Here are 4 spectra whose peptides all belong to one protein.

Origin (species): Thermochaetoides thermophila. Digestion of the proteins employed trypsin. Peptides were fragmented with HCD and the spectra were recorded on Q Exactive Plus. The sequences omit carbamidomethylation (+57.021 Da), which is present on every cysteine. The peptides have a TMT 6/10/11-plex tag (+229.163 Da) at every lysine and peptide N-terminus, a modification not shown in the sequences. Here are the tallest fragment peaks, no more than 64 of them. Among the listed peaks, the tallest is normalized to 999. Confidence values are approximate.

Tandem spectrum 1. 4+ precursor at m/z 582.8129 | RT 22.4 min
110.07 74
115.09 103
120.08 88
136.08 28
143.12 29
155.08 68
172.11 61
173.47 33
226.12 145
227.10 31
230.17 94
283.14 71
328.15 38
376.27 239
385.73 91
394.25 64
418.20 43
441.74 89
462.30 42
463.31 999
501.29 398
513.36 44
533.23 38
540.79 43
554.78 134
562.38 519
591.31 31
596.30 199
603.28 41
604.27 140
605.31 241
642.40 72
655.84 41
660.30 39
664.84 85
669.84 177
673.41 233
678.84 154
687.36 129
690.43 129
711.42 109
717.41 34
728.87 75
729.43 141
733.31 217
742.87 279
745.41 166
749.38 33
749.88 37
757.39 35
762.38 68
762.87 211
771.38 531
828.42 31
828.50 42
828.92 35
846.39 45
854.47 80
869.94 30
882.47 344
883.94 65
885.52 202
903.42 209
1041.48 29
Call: VGDPFHPETFQGPQVSK
Posterior probability: 99%
Peaks accounted for:
imm. H: 110.07
imm. F: 120.08
int(GP): 155.08
int(PQ): 226.12
int(PE): 227.10
cleaved tag: 230.17
int(QGP): 283.14
int(PET): 328.15
y1: 376.27
y5-NH3++: 385.73
y5++: 394.25
b6++: 441.74
y2: 463.31
b3: 501.29
b8++: 554.78
y3: 562.38
b9-H2O++: 596.30
int(PETFQ): 603.28
b9++: 605.31
int(PETFQG): 660.30
b10-H2O++: 669.84
y4-NH3: 673.41
b10++: 678.84
y4: 690.43
a5: 717.41
b11++: 742.87
b5: 745.41
b12-H2O++: 762.38
b12-NH3++: 762.87
b12++: 771.38
a6: 854.47
b6: 882.47
b14++: 883.94

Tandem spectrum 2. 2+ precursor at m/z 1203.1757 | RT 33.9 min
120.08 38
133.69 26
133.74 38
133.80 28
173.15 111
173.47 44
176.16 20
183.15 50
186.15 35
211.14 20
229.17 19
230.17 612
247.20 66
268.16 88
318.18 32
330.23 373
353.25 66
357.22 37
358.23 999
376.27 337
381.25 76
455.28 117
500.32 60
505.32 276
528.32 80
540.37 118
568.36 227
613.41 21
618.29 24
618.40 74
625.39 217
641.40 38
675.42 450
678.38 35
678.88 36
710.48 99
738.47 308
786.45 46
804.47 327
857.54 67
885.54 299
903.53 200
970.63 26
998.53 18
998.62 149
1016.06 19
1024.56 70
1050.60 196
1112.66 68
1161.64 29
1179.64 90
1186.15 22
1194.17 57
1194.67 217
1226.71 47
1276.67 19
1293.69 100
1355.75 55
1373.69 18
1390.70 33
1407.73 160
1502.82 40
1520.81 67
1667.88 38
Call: QPIGLFINNEFVEGIEK
Posterior probability: 99%
Peaks accounted for:
imm. F: 120.08
int(PI-CO): 183.15
int(PI): 211.14
cleaved tag: 230.17
int(PIG): 268.16
int(GLF): 318.18
a1: 330.23
b1: 358.23
y1: 376.27
int(PIGL): 381.25
b2: 455.28
y2: 505.32
int(PIGLF): 528.32
a3: 540.37
b3: 568.36
y3: 618.40
b4: 625.39
int(PIGLFI): 641.40
y4: 675.42
a5: 710.48
b5: 738.47
y5-H2O: 786.45
y5: 804.47
a6: 857.54
b6: 885.54
y6: 903.53
a7: 970.63
b7: 998.62
y16++: 1024.56
y7: 1050.60
b8: 1112.66
y8-H2O: 1161.64
y8: 1179.64
p-H2O++: 1194.17
p-NH3++: 1194.67
b9: 1226.71
y9-NH3: 1276.67
y9: 1293.69
b10: 1355.75
y10-NH3: 1390.70
y10: 1407.73
b11: 1502.82
y11: 1520.81
y12: 1667.88

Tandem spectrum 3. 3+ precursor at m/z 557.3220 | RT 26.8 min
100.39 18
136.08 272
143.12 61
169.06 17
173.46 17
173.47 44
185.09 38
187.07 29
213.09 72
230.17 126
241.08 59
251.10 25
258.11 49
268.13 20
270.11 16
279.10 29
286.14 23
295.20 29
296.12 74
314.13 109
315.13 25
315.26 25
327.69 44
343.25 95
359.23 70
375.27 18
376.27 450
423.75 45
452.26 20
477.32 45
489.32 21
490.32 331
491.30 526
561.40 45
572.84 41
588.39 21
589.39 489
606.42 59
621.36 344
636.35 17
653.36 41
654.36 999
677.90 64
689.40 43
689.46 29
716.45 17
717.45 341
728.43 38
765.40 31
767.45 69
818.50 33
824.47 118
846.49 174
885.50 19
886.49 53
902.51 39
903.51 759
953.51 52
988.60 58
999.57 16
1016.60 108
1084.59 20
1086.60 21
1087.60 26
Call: IFVQEGIYDK
Posterior probability: 99%
Peaks accounted for:
imm. Y: 136.08
int(EG-H2O): 169.06
int(EG): 187.07
cleaved tag: 230.17
int(YD-CO): 251.10
int(QE): 258.11
int(YD): 279.10
int(QEG): 315.13
a1: 315.26
y3++: 327.69
b1: 343.25
y1: 376.27
b2: 490.32
y2: 491.30
a3: 561.40
b3: 589.39
y3-H2O: 636.35
y3: 654.36
b4: 717.45
y4: 767.45
a5: 818.50
y5: 824.47
b5: 846.49
b6-H2O: 885.50
b6-NH3: 886.49
b6: 903.51
y6: 953.51
a7: 988.60
b7-NH3: 999.57
b7: 1016.60

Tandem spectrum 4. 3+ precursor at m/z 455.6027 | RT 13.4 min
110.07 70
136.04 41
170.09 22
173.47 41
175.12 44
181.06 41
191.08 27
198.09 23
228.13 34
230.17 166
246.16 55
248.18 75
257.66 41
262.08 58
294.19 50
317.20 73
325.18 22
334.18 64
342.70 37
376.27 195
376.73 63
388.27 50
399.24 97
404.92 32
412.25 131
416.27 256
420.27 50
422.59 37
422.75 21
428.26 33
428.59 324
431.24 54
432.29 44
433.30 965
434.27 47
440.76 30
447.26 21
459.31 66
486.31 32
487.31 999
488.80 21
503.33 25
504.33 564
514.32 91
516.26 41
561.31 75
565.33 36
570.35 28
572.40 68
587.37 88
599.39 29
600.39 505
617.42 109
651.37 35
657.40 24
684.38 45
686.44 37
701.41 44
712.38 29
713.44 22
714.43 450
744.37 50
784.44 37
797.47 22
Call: SVAINM[+15.9949]AGK
Posterior probability: 99%
Peaks accounted for:
int(IN): 228.13
cleaved tag: 230.17
int(NM[+15.9949]): 262.08
b1: 317.20
y1: 376.27
a2: 388.27
b2: 416.27
y6-NH3++: 431.24
y2: 433.30
p-CH4SO+++: 434.27
a3: 459.31
b3: 487.31
y3: 504.33
a4: 572.40
y4-CH4SO: 587.37
b4: 600.39
y4: 651.37
a5: 686.44
y5-CH4SO: 701.41
b5: 714.43
b6-CH4SO: 797.47

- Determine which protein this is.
  aldehyde dehydrogenase (NAD(+)) (CTHT_0006570, G0RYG1, Chaetomium thermophilum).

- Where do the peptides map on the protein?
  QPIGLFINNEFVEGIEK (111-127), IFVQEGIYDK (398-407), VGDPFHPETFQGPQVSK (421-437), SVAINMAGK (580-588).

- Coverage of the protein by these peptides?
  Of the 590 residues in the protein, the peptides cover 53, or 9%.